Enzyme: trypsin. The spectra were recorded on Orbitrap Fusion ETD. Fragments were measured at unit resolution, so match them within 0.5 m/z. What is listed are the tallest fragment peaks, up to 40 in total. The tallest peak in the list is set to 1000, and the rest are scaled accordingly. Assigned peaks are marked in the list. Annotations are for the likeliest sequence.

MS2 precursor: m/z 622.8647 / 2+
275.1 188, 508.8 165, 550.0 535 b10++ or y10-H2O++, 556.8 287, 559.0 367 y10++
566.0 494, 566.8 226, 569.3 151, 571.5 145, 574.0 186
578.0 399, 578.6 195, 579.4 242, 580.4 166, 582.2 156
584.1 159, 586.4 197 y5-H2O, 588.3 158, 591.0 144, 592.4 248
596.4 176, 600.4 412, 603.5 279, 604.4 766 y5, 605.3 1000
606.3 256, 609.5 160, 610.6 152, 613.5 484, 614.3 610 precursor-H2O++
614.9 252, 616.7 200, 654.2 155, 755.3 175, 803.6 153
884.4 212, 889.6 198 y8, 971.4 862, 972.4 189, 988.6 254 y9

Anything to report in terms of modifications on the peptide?
No reportable modification.

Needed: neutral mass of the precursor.
1243.715 Da, which is the difference m/z − 1.00728 multiplied by 2.

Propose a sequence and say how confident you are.
1. KQVATIEKEAK (98%)

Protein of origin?
Serine/threonine-protein kinase TAO3 (Taok3, Q8BYC6), residues 514 to 524.

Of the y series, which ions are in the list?
y5, y8, y9 and y10.

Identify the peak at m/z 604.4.
At m/z 604.4: y5, corresponding to the last 5 residues (EKEAK), charge 1+.

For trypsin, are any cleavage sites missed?
2 missed, following K1 and K8.